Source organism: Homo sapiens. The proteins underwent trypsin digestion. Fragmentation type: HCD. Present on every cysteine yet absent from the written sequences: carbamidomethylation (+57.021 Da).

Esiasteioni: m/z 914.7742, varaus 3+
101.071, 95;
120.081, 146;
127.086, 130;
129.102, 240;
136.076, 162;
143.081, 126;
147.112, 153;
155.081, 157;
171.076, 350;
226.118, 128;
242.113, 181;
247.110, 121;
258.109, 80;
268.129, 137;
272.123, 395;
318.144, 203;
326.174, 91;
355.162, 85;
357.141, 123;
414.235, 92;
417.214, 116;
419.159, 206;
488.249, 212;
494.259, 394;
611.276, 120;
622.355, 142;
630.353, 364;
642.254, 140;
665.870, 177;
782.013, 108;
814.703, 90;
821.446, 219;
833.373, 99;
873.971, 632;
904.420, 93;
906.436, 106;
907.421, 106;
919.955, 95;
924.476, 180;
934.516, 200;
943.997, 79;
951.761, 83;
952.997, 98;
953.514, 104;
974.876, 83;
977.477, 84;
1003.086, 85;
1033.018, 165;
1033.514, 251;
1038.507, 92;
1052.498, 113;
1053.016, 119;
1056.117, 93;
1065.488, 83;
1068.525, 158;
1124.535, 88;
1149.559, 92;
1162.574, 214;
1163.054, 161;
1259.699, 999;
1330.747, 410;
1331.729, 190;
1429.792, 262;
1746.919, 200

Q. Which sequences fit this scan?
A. GDVM(ox)STACGTPGYVAPEVLAQKPYSK
Match confidence: secure, 99%

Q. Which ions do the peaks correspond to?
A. 1259.699 = y11+, 873.971 = y16++, 1330.747 = y12+, 272.123 = b3+, 494.259 = y4+, 630.353 = y11++, 1429.792 = y13+, 1033.514 = y19++ 13C, 129.102 = y1-H2O+, 821.446 = y7+, 1162.574 = y22++, 488.249 = int PGYVA, 419.159 = b4+, 318.144 = int PGY, 1746.919 = y16+, 665.870 = y12++, 1033.018 = y19++, 136.076 = imm. Y, 1068.525 = y20++, 155.081 = int PG, 147.112 = y1+, 622.355 = y5+, 127.086 = int PG-CO, 247.110 = int VM(ox), 417.214 = int PGYV, 952.997 = y18++, 101.071 = imm. Q, 355.162 = b4-CH4SO+, 943.997 = y18-H2O++

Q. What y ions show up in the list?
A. y1, y4, y5, y7, y11, y12, y13, y16, y18, y19, y20 and y22.

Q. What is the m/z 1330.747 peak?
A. m/z 1330.747 corresponds to y12+, i.e. the last 12 residues (APEVLAQKPYSK), charge 1+.

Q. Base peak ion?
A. The ion observed at m/z 1259.699 is y11+. It represents the last 11 residues (PEVLAQKPYSK), charge 1+.